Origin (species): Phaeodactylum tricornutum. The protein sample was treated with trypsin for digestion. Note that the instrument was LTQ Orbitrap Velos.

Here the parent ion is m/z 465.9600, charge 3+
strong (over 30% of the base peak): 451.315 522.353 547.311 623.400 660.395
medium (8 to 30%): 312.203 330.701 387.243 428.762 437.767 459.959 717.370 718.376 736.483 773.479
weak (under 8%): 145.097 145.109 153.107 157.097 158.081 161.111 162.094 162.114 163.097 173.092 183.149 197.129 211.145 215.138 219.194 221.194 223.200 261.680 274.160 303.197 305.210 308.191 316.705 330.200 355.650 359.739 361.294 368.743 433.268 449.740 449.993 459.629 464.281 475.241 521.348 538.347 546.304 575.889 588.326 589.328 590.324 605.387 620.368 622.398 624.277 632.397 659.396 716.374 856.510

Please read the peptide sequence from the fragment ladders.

From precursor m/z 465.9600 and charge 3+, the neutral mass comes to 1394.858 Da.

The y-ion series, read from the C-terminus, with a start of 19.018 (water plus a proton):
y1 451.315: +432.297 = K(+304.21)
y2 522.353: +71.038 = A
y3 623.400: +101.047 = T
y4 736.483: +113.083 = L/I
From the last y ion to the intact peptide (MH+): 659.38 = an unresolved gap

Reading from the N-terminal end, the b series starts at a proton (1.007):
b? 433.268: +432.261 = maybe Q, or A + G, after taking off the terminal +304.21; order not shown
b? 547.311: +114.043 = N
b? 660.395: +113.084 = L/I
b? 773.479: +113.084 = L/I
How far from the last b ion to MH+ minus water? 604.38 = an unresolved gap

What the steps support is (432.261 Da)NLLTAK(itraq8); they leave the rest open. Leu and Ile weigh the same, so both are written L.

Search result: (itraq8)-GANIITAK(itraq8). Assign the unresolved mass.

(itraq8)-GA accounts for the 432.261 gap (calc. 432.264).
Total: 1394.871 Da calculated, 1394.858 Da from the precursor.

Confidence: firm, 99%
Assigned peaks:
623.40 → y3
660.40 → b4
547.31 → b3
451.32 → y1
522.35 → y2
459.96 → parent-H2O³⁺
736.48 → y4
773.48 → b5
312.20 → y3²⁺
305.21 → intact tag
632.40 → a4
261.68 → y2²⁺
433.27 → b2
173.09 → int. TA
215.14 → int. IT
605.39 → y3-H2O
145.10 → int. TA-CO
368.74 → y4²⁺
197.13 → int. IT-H2O
856.51 → b6-H2O
303.20 → y3-H2O²⁺
359.74 → y4-H2O²⁺